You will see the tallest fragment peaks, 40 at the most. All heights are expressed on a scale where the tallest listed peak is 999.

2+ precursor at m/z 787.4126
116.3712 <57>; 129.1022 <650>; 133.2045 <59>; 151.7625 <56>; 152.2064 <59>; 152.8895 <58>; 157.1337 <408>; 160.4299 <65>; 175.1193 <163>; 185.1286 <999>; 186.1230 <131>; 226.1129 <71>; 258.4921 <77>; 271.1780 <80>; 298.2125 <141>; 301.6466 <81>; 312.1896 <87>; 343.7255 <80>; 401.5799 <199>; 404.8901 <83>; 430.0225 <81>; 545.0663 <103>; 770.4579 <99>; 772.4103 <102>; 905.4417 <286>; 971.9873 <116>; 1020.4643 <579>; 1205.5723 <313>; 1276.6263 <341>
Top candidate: ALLAGKDSETGENIR
How sure: probable
Modified residues: none
Chemical formula: C65H112N20O25
Theoretical neutral mass: 1572.8107 Da
Explained intensity: 61%
Taxon: Mus musculus
Precursor neutral mass: 1572.811 Da
Order not shown by the fragments: A1-L2, G5-K6, S8-I14
Explained peaks: 175.1193 y1 +R; 905.4417 y8; 1020.4643 y9 +D; 1205.5723 y11 +GK; 1276.6263 y12 +A; 185.1286 b2 +AL; 298.2125 b3 +L; 271.1780 y2-NH3; 157.1337 a2; 186.1230 internal GK

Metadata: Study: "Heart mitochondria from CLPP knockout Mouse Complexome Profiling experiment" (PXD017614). Organism: Mus musculus. The sample: material: heart mitochondria; extract: digitonin, BN-PAGE gel slices. Enzyme used for proteolysis: trypsin. Tandem mass spectra were obtained on Q Exactive. Note that fragments of known charge are reported as if singly charged.